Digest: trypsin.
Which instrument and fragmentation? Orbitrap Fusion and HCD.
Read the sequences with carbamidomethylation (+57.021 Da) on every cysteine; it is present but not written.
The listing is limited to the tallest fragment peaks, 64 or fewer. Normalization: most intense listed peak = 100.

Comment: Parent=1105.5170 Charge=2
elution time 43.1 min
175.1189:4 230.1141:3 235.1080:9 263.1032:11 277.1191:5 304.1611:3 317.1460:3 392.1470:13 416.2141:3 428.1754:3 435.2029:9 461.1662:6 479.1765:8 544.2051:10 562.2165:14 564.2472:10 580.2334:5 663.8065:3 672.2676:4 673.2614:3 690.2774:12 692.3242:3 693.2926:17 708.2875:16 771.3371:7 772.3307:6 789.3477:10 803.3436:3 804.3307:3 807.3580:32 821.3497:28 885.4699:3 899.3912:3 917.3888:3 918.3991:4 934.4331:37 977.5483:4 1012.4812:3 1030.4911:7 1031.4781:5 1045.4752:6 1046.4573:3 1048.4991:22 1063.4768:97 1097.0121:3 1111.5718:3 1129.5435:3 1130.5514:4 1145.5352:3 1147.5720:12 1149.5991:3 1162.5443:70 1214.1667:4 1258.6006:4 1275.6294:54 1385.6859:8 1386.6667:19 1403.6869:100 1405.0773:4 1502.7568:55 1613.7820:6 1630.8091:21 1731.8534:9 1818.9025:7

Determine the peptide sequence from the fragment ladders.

The uncharged mass of the precursor at m/z 1105.5170 (2+) is 2209.019 Da.

y series, read from the C-terminus, beginning at water plus a proton (19.018):
y1 175.1189: +156.1011 = R
y2 304.1611: +129.0422 = E
y3 435.2029: +131.0418 = M
y4 564.2472: +129.0443 = E
y5 693.2926: +129.0454 = E
y6 821.3497: +128.0571 = Q
y7 934.4331: +113.0834 = L/I
y8 1063.4768: +129.0437 = E
y9 1162.5443: +99.0675 = V
y10 1275.6294: +113.0851 = L/I
y11 1403.6869: +128.0575 = Q
y12 1502.7568: +99.0699 = V
y13 1630.8091: +128.0523 = Q
y14 1731.8534: +101.0443 = T
y15 1818.9025: +87.0491 = S
Beyond the last y ion, up to the whole peptide (MH+): 391.12 = a gap, not read here

b ions, from the N-terminus, starting at a proton (1.007):
b2 263.1032: +262.0959 = possibly D + F, or M + M
b3 392.1470: +129.0438 = E
b4 479.1765: +87.0295 = S
b6 708.2875: +229.1110 = possibly Q + T
b7 807.3580: +99.0705 = V
b9 1048.4991: +241.1411 = possibly L/I + Q
b10 1147.5720: +99.0729 = V

Result: [gap 262.0959]ESTQVQLVELQEEMER, incomplete where a mass is shown. Mass does not tell L from I, so L stands for either.

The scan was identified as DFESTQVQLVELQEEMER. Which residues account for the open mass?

The gap of 262.0959 is DF, calculated 262.095.
Total: 2209.021 Da calculated, 2209.019 Da from the precursor.

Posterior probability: 99%
Fragment matches:
y1: 175.1189
internal TQ: 230.1141
a2: 235.1080
b2: 263.1032
internal FE: 277.1191
y2: 304.1611
internal STQ: 317.1460
b3: 392.1470
internal STQV: 416.2141
y3: 435.2029
b4-H2O: 461.1662
b4: 479.1765
b5-H2O: 562.2165
y4: 564.2472
b6-H2O: 690.2774
y5: 693.2926
b6: 708.2875
b7-H2O: 789.3477
y6-H2O: 803.3436
b7: 807.3580
y6: 821.3497
y7: 934.4331
b9-H2O: 1030.4911
b9-NH3: 1031.4781
y8-H2O: 1045.4752
y8-NH3: 1046.4573
b9: 1048.4991
y8: 1063.4768
p-NH3++: 1097.0121
b10-NH3: 1130.5514
b10: 1147.5720
y9: 1162.5443
b11-H2O: 1258.6006
y10: 1275.6294
y11-H2O: 1385.6859
y11-NH3: 1386.6667
y11: 1403.6869
y12: 1502.7568
y13-NH3: 1613.7820
y13: 1630.8091
y14: 1731.8534
y15: 1818.9025